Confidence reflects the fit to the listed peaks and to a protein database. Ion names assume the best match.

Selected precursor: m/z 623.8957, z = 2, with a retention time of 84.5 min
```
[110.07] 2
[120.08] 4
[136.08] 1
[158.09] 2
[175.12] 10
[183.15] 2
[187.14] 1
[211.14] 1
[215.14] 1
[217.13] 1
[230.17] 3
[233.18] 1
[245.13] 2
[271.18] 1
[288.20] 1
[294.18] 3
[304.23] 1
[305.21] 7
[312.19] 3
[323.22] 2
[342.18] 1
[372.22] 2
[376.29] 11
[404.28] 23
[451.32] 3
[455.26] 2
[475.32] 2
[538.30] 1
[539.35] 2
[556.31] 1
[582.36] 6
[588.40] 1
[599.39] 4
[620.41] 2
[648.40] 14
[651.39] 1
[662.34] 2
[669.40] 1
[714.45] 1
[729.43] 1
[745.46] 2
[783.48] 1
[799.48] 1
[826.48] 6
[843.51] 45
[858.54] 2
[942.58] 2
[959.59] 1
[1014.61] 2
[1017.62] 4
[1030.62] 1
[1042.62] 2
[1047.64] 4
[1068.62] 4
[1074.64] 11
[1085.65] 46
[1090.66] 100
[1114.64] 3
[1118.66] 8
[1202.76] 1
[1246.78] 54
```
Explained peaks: 175.12 y1; 288.20 y2; 599.39 y5; 843.51 y7; 404.28 b1; 648.40 b3; 745.46 b4; 858.54 b5; 959.59 b6; 158.09 y1-NH3; 271.18 y2-NH3; 372.22 y3-NH3; 582.36 y5-NH3; 729.43 y6-NH3; 826.48 y7-NH3; 376.29 a1; 620.41 a3; 1246.78 precursor; 294.18 internal PLT-H2O; 312.19 internal PLT; 342.18 internal PFP; 455.26 internal PFPL; 556.31 internal PFPLT; 669.40 internal PFPLTL; 120.08 imm(F); 305.21 tag ion
Possible peptides:
1. (+304.21)-VPFPLTLR, probability 99%
Mods: a TMTpro tag on the N-terminus
Formula: C54[13C]7H100N12[15N]2O13
Mass error: -0.1 ppm
Explained intensity: 48%
Bond coverage: 6 of 7
From protein: ER membrane protein complex subunit 3 (Emc3, Q5U2V8)

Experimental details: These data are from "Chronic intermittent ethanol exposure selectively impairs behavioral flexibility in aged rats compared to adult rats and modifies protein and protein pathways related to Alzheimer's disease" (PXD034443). Sample organism: Rattus norvegicus. Sample details: material: hippocampus; time: young adult (8 weeks old at start); tmt mix: ethanol gavage and water gavage rats; fraction: 23. The digesting enzyme was trypsin. Instrument: Q Exactive HF.